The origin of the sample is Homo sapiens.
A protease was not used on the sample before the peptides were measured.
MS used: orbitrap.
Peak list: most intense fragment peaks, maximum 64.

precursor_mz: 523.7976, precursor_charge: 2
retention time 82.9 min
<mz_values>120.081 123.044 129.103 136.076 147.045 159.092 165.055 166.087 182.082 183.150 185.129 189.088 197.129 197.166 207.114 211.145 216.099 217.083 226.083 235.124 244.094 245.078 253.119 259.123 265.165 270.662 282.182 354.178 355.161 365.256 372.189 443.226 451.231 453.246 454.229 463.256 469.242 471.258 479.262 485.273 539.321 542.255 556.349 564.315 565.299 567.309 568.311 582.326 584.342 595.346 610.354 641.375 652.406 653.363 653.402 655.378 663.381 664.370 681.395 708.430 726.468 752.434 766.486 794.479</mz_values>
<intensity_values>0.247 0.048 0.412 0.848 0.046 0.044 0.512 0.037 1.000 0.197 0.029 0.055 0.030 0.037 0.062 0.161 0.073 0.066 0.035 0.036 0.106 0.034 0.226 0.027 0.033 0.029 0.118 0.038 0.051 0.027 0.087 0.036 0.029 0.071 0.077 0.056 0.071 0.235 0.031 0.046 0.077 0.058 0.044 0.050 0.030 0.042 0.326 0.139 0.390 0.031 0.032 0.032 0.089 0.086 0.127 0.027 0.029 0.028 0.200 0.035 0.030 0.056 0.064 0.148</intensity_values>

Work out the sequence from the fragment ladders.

Precursor neutral mass is 1045.581 Da (m/z 523.7976, charge state 2+).

y ladder as read from the C-terminus, with water plus a proton (19.018) as the base:
y1 182.082: +163.064 = Y
y2 253.119: +71.037 = A
y4 463.256: +210.137 = a gap (could be L/I + P, in either order)
Intact peptide (MH+) less the final y ion: 583.33 = a gap, left open

b series, reading in from the N-terminus, initial value a proton (1.007):
b2 244.094: +243.087 = a gap (could be D + Q, or E + N, or G + W, in either order)
b3 372.189: +128.095 = K
b4 471.258: +99.069 = V
b5 584.342: +113.084 = L/I
b6 681.395: +97.053 = P
b7 794.479: +113.084 = L/I
From: last b ion; to: whole peptide (MH+ - H2O); difference: 234.10 = a gap (could be A + Y, or F + S, or H + P, in either order)

Combined: {243.087}KVLPLAY. These steps give only the mass of each gap. L is written for L/I.

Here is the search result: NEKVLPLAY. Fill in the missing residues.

243.087 Da is NE, whose residues add up to 243.086.
Total: 1045.581 Da calculated, 1045.581 Da from the precursor.

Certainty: very strong, 99%
Fragment assignments:
ion	m/z
imm(Y)	136.076
y1	182.082
int LP-CO	183.150
int LA	185.129
int LP	211.145
a2	216.099
b2-H2O	226.083
b2	244.094
y2	253.119
int PLA	282.182
b3-H2O	354.178
b3-NH3	355.161
b3	372.189
b4-H2O	453.246
b4-NH3	454.229
y4	463.256
b4	471.258
a5	556.349
b5	584.342
a6	653.402
b6-H2O	663.381
b6-NH3	664.370
b6	681.395
a7	766.486
b7	794.479